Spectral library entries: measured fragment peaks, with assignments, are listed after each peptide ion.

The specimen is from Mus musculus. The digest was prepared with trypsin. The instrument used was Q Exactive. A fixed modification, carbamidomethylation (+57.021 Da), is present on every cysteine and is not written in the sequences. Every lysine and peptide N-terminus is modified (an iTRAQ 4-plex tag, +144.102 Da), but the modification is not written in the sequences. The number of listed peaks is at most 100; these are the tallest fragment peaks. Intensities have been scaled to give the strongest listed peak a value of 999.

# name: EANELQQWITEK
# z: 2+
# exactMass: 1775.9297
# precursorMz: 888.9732
Ion m/z	INTENSITY	Annotation
101.071	50	Imm-Q
110.071	79
120.081	180
136.076	151
145.109	452	intact tag
158.092	80
159.092	246	Imm-W
175.119	330
216.098	44
216.145	86
218.162	206
225.124	42	int EL-H2O
226.082	46
227.102	53
228.146	43
228.182	120
242.149	116	int LQ
243.133	43	int EL
246.157	562	a(1)
257.124	69	int QQ
258.192	47
274.151	423	b(1)
276.133	54
287.149	45
289.211	45
291.215	935	y(1)
301.199	49
315.129	77	int ANE
317.228	61
326.145	96
329.231	174
345.190	223	b(2)
345.225	197
353.183	50
361.182	591
361.220	67
370.124	47
388.266	224
402.248	209	y(2)-H2O
402.294	43
420.257	344	y(2)
430.242	138
431.238	121	a(3)
442.314	83
443.204	66	int QQW
446.238	50
459.232	434	b(3)
460.217	102
476.212	60
477.278	62
480.293	172
508.286	141
515.379	82
521.305	722	y(3)
533.269	51
552.246	56
556.282	47
559.286	72
560.279	269	a(4)
570.266	47	b(4)-H2O
588.275	999	b(4)
614.363	57
634.388	321	y(4)
644.305	43
655.355	88
656.344	75
656.406	58
662.313	111
673.362	70	a(5)
684.333	56	b(5)-NH3
701.360	505	b(5)
718.389	53
736.364	83
755.333	44
794.359	47
801.420	57	a(6)
814.406	137
820.468	200	y(5)
825.412	59
829.416	283	b(6)
837.336	63
846.443	80
862.370	43
865.403	49
912.450	52
931.502	106	y(6)-NH3
939.462	47	b(7)-H2O
940.451	55	b(7)-NH3
948.528	87	y(6)
953.392	43
957.474	285	b(7)
1056.533	52
1059.563	86	y(7)-NH3
1076.583	79	y(7)
1122.497	87
1269.573	118
1432.639	113
1531.671	50
1632.782	45
1633.756	43
//
Posterior probability: 99%

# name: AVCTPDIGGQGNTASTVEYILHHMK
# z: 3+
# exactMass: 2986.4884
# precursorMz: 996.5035
Ion m/z	INTENSITY	Annotation
101.071	80	Imm-Q
101.609	67
101.995	66
103.346	77
103.410	67
110.071	386	Imm-H
110.075	83
120.081	137
134.154	106
136.075	317	Imm-Y
145.108	882	intact tag
145.114	119
159.091	141
169.059	94
169.133	152
175.119	762
178.211	243
182.669	112
185.091	165
186.086	221
187.189	107
200.139	106
213.086	319
216.098	135
216.146	313	b(1)
218.623	119
228.134	129	int IGG
251.150	174
258.070	107
262.085	135
262.310	109
264.180	114
266.914	126
268.264	116
272.318	116
287.219	116	a(2)
291.214	622	y(1)
292.177	331
315.213	490	b(2)
360.155	532
361.200	127
380.560	122
384.236	233
388.154	138
388.192	165
406.219	134
408.187	196
422.254	841	y(2)
447.248	159	a(3)
459.224	985
462.279	146
475.243	374	b(3)
485.286	158
501.278	142
524.372	138
533.322	180
547.262	343
558.282	229	b(4)-H2O
559.315	999	y(3)
572.308	211
576.293	216	b(4)
590.247	154
610.308	458
615.870	134
617.252	125
661.304	354
664.359	391
696.371	375	y(4)
708.335	195
723.394	289
775.385	168
788.374	890	b(6)
809.451	249	y(5)
901.454	213	b(7)
958.470	136	b(8)
984.636	172
987.188	141
1168.298	131
1216.679	388
1217.690	844
1426.757	156
1699.898	210
1765.236	134
//
Posterior probability: 99%

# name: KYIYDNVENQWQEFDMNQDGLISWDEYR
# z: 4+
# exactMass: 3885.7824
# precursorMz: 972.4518
Ion m/z	INTENSITY	Annotation
101.071	88	Imm-Q
102.055	65	Imm-E
104.053	56	Imm-M
110.071	143
120.081	334	Imm-F
130.065	155
132.076	57
132.081	79
136.076	384	Imm-Y
145.109	191	intact tag
158.092	130	y(1)-NH3
159.092	650	Imm-W
171.076	69
175.119	337	y(1)
183.149	59
187.086	97
198.087	55
201.123	70	int IS
211.144	64
212.102	103
219.079	62
226.082	143	int EN-H2O
226.118	56
228.182	71
229.118	59	int VE
231.112	63
243.109	123	int NQ
244.092	99	int EN
245.076	101	int DE
246.090	54	int MN
246.124	89	int SW-CO
258.108	98	int QE
258.193	70
263.102	72	int FD
274.119	113	int SW
284.124	55
286.139	85	int DGL
291.215	260
298.119	147
321.156	142	y(2)-NH3
323.098	62
326.145	55
333.234	71
338.182	448	y(2)
347.231	65	b(3)++
355.161	87
380.119	65
388.268	64
389.147	76	int SWD
405.259	81
417.307	99	b(1)
449.213	63	y(3)-H2O
467.224	374	y(3)
485.773	70
486.276	384	b(5)++
501.352	69
502.193	75
503.180	59
534.788	74	b(6)-NH3++
542.296	75
543.297	634	b(6)++
552.375	63	a(2)
578.831	63
580.367	174	b(2)
582.251	197	y(4)
592.832	227	b(7)++
648.840	57	b(8)-NH3++
657.351	286	b(8)++
665.459	88	a(3)
693.455	276	b(3)
714.379	182	b(9)++
722.887	101
764.405	55
768.332	299	y(5)
769.894	121	b(10)-NH3++
777.401	59
778.405	298	b(10)++
805.360	56	y(13)-NH3++
828.523	73	a(4)
849.446	55
855.363	999	y(6)
856.511	131	b(4)
871.446	78	b(11)++
871.945	103	b(11)++ 13C
968.446	544	y(7)
1000.490	65
1013.502	66
1036.518	58
1081.529	90	y(8)
1084.585	55
1085.588	435	b(6)
1111.534	63
1138.551	327	y(9)
1184.653	189	b(7)
1253.584	187	y(10)
1313.700	74	b(8)
1381.643	71	y(11)
1425.697	73
1427.733	60	b(9)
1555.790	71	b(10)
//
Posterior probability: 99%

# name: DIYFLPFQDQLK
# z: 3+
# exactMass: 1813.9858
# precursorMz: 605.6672
Ion m/z	INTENSITY	Annotation
101.071	61	Imm-Q
102.055	26
104.053	106
110.071	97
120.081	435	Imm-F
129.102	32
136.076	161	Imm-Y
145.109	202	intact tag
159.092	77
163.119	47
173.128	74
175.119	93
183.113	37
183.149	30
184.072	32
197.128	31
199.181	40
201.124	99
202.082	29
217.134	185
227.066	27
228.182	80
230.198	27
244.093	57
245.128	101
246.194	28
258.193	42
260.136	120	b(1)
262.154	26
276.134	26
282.181	52
291.215	999	y(1)
296.197	63
301.199	42
314.207	36
345.226	62	a(2)
355.124	29
361.141	33
362.252	123
373.187	43	int PFQ
373.220	176	b(2)
379.218	29	y(5)-H2O++
384.235	43
388.267	54
390.284	49
401.263	193
402.246	420
403.669	27
404.299	237	y(2)
407.171	48
407.205	36
419.273	351
435.667	177
466.725	34
476.304	32
488.213	40	int PFQD
492.297	32
493.281	29
508.289	139	a(3)
509.299	47
514.351	42	y(3)-H2O
515.331	151	y(3)-NH3
516.258	37
522.217	36
532.358	513	y(3)
534.274	42
536.284	438	b(3)
538.211	80
545.324	36
551.779	70
586.331	77
587.325	39
588.306	39
625.242	45
645.442	121
647.386	162	y(4)
655.358	166	a(4)
675.289	137
681.349	27
683.352	441	b(4)
699.417	54
721.278	52
723.292	115
732.474	306
738.288	31
739.288	745
757.432	31	y(5)-H2O
758.418	104	y(5)-NH3
775.444	92	y(5)
796.439	136	b(5)
806.328	122
842.333	86
845.558	191
869.326	35
870.328	623
905.397	44
922.513	61	y(6)
969.397	168
1019.563	47	y(7)
1151.501	69
//
Posterior probability: 99%